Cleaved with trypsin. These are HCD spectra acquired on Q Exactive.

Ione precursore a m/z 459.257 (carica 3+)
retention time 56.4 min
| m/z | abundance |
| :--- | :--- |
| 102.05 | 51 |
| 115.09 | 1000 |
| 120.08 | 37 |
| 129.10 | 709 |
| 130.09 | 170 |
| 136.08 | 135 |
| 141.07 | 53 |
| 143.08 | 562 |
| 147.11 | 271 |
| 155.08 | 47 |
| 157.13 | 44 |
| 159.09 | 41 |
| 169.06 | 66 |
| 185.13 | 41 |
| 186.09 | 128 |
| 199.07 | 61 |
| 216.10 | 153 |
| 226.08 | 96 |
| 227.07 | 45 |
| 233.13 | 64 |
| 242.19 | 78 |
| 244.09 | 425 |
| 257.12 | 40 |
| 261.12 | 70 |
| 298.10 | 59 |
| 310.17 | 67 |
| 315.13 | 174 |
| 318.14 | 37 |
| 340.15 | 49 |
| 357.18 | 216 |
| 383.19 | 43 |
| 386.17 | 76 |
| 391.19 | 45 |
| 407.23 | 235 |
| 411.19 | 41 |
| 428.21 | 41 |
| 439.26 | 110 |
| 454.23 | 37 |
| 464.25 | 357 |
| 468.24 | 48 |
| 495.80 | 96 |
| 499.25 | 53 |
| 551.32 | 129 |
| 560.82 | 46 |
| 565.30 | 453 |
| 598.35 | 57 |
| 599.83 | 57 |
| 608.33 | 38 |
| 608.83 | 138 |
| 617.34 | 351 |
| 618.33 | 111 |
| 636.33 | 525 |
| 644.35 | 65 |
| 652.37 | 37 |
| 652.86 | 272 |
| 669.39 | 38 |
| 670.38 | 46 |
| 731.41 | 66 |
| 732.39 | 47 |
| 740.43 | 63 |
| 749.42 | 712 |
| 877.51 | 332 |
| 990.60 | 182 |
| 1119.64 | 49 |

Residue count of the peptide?
Peptide length = 13 residues.

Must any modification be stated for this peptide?
No reportable modification.

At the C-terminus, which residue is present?
It is lysine (K).

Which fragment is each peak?
147.11,y1
310.17,y2
407.23,y3
464.25,y4
565.30,y5
636.33,y6
749.42,y7
877.51,y8
439.26,y8^2
990.60,y9
495.80,y9^2
1119.64,y10
617.34,y11^2
652.86,y12^2
143.08,b2
257.12,b3
386.17,b4
499.25,b5
740.43,b7
129.10,y1-18
130.09,y1-17
731.41,y7-18
732.39,y7-17
551.32,y10-18^2
608.33,y11-18^2
608.83,y11-17^2
644.35,y12-17^2
115.09,a2
155.08,GP internal
157.13,LA-28 internal
185.13,LA internal
186.09,AN internal
216.10,NE-28 internal
226.08,NE-18 internal
233.13,PY-28 internal
242.19,LK internal
244.09,NE internal
261.12,PY internal
315.13,ANE internal
318.14,GPY internal
357.18,NEL internal
428.21,ANEL internal
102.05,immonium E
136.08,immonium Y

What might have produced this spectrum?
#1 AANELKLATGPYK [99%]

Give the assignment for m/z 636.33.
m/z 636.33 is identified as y6, representing the last 6 residues (ATGPYK), charge 1+.